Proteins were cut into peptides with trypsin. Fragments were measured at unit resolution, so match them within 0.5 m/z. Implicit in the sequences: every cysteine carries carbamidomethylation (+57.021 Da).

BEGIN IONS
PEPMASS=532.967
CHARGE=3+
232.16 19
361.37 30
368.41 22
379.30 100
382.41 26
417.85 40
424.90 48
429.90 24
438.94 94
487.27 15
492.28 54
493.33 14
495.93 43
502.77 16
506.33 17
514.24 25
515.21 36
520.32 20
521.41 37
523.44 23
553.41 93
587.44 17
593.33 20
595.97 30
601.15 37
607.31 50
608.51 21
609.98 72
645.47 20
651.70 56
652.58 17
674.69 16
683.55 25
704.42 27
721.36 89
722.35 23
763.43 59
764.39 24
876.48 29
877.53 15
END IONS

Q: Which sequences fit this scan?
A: TAAHLVGLLNDLFGR [99%]

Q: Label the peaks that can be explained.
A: 232.16 is y2, 361.37 is y6++, 379.30 is y3, 382.41 is b8++, 417.85 is y7++, 429.90 is b9-H2O++, 438.94 is b9++, 487.27 is b10-NH3++ or b10-H2O++, 492.28 is y4, 493.33 is y4 iso1, 495.93 is b10++, 502.77 is y9++, 553.41 is b11++, 593.33 is b6, 607.31 is y5, 608.51 is y5 iso1, 609.98 is b12++, 683.55 is b13++, 721.36 is y6, 722.35 is y6 iso1, 763.43 is b8, 764.39 is b8 iso1, 876.48 is b9, 877.53 is b9 iso1

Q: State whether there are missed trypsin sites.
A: Missed sites: 0.